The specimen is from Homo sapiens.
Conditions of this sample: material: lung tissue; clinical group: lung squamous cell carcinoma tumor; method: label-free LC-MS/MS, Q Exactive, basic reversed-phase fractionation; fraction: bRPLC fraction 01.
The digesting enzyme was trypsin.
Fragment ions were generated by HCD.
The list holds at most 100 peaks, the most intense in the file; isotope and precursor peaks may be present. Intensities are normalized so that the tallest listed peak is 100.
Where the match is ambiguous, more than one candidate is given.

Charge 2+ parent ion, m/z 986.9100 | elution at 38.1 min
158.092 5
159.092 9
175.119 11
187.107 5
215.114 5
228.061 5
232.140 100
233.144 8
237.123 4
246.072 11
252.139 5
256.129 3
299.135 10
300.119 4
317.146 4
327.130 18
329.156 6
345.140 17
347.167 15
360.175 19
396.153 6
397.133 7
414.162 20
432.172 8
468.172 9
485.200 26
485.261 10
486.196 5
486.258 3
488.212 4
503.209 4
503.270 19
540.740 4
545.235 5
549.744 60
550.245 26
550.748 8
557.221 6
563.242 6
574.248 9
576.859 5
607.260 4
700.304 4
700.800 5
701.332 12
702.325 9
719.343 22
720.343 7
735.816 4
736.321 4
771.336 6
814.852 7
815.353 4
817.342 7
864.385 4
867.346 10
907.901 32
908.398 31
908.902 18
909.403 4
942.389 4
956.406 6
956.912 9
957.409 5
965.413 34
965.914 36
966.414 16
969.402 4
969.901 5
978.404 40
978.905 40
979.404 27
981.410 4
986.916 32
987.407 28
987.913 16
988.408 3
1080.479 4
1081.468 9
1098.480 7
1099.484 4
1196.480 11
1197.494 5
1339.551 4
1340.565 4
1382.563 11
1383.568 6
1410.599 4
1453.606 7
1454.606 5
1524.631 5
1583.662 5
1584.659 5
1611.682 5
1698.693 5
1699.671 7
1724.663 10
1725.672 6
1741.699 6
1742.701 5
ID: (+43.01)-DSVSAAWDTYDTDRDGR 90%
Modified residues: carbamylation on the N-terminus | Chemical formula: C80H117N25O34 | Monoisotopic mass: 1971.8195 Da | Share of listed intensity explained: 72% | From protein: Reticulocalbin-3 (RCN3, Q96D15) | Observed mass: 1971.805 Da | Order not shown by the fragments: T9-D11, T12-D13
Ion assignments: 175.119 y1, 232.140 y2, 347.167 y3, 503.270 y4, 719.343 y6, 1098.480 y9, 549.744 y9(2+), 607.260 y10(2+), 700.304 y11(2+), 735.816 y12(2+), 771.336 y13(2+), 814.852 y14(2+), 864.385 y15(2+), 907.901 y16(2+), 246.072 b2, 345.140 b3, 432.172 b4, 503.209 b5, 574.248 b6, 1741.699 b15, 158.092 y1-17, 215.114 y2-17, 329.156 y3-18, 485.261 y4-18, 701.332 y6-18, 817.342 y7-17, 1080.479 y9-18, 540.740 y9-18(2+), 1196.480 y10-17, 1382.563 y11-17, 1453.606 y12-17, 1524.631 y13-17, 1611.682 y14-17, 228.061 b2-18, 327.130 b3-18, 414.162 b4-18, 485.200 b5-18, 1724.663 b15-17, 317.146 a3, 978.404 precursor-17(2+), 986.916 precursor(2+), 187.107 internal SV, 488.212 internal DTDR, 159.092 immonium W, 233.144 y2 iso1, 550.245 y9(2+) iso1, 550.748 y9(2+) iso2, 700.800 y11(2+) iso1, 720.343 y6 iso1, 736.321 y12(2+) iso1, 815.353 y14(2+) iso1, 908.398 y16(2+) iso1, 908.902 y16(2+) iso2, 909.403 y16(2+) iso3, 978.905 precursor-17(2+) iso1, 979.404 precursor-17(2+) iso2, 1099.484 y9 iso1, 1197.494 y10-17 iso1, 1383.568 y11-17 iso1, 1454.606 y12-17 iso1, 1725.672 b15-17 iso1, 1742.701 b15 iso1